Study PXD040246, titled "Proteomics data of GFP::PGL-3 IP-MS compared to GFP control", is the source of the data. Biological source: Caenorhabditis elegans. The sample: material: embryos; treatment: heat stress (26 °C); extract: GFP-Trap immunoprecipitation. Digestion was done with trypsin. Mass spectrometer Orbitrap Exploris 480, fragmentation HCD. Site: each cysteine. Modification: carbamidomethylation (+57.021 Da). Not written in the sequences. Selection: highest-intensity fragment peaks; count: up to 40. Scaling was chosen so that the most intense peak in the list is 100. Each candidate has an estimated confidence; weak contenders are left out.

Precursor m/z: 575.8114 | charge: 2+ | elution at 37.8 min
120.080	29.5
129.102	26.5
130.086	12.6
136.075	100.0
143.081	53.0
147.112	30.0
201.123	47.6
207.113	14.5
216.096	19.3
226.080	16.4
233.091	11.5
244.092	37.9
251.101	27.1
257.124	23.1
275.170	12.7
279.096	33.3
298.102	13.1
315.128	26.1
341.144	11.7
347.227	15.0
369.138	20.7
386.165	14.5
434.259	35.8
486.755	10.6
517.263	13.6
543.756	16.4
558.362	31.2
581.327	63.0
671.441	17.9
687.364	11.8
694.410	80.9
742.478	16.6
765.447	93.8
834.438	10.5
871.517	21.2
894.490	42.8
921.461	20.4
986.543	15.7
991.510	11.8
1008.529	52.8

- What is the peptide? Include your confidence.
  AANEALFSSIK 99%

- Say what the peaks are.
  765.447 (y7); 694.410 (y6); 581.327 (y5); 143.081 (b2); 1008.529 (y9); 201.123 (SI internal); 894.490 (y8); 244.092 (NE internal); 434.259 (y4); 147.112 (y1); 120.080 (F immonium); 129.102 (y1-H2O); 315.128 (ANE internal); 257.124 (b3); 369.138 (b4-NH3); 216.096 (NE-CO internal); 226.080 (NE-H2O internal); 347.227 (y3); 386.165 (b4); 130.086 (y1-NH3); 991.510 (y9-NH3)

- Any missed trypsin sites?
  Missed sites: 0.